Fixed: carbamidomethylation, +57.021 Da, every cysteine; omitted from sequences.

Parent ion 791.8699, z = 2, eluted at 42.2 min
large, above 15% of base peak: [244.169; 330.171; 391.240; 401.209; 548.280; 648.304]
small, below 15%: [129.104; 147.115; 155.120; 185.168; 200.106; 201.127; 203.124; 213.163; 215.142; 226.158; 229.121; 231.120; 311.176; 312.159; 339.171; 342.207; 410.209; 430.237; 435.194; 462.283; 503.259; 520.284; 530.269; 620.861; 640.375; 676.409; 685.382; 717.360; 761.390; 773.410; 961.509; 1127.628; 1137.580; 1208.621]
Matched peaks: y6 at 648.304 | y7 at 761.390 | y9 at 961.509 | b2 at 231.120 | a2 at 203.124
Hits:
- VMEDM(ox)SIIGETEGR | 0.80
- VM(ox)EDMSIIGETEGR | 0.10
The fragments leave the site open.
From protein: DNA gyrase subunit B (gyrB, A0A1D2L125); Residues: 160-173; Observed mass: 1581.725 Da

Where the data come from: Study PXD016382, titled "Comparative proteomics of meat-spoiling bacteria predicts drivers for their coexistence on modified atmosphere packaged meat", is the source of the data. Conditions of this sample: material: bacterial cells; medium: meat simulation medium; time: exponential growth phase. Proteins were proteolysed with trypsin. The peptide ions were fragmented by HCD; the mass spectrometer was Q Exactive HF-X.